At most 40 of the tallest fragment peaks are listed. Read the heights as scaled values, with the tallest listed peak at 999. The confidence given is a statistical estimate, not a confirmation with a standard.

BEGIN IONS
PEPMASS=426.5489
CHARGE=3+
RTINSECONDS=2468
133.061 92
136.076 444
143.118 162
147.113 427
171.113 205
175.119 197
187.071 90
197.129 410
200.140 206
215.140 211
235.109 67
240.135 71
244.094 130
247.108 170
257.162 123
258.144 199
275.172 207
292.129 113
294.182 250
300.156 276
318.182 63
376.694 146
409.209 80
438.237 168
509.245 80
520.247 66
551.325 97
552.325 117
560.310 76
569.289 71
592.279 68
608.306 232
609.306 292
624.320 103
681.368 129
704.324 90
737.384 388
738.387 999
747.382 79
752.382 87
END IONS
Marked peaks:
147.11 y1
294.18 y2
Peptide: LKFDGDHGNFK
Estimated probability: 55%
Not ruled out: other [45%]

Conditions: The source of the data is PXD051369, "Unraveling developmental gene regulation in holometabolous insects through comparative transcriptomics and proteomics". Biological source: Bombyx mori. Sample details: material: whole animal; time: pupa, day 3 post-pupation; stage: pupa. Cleavage enzyme: trypsin. Tandem mass spectra were obtained on Orbitrap Exploris 480 by means of HCD fragmentation.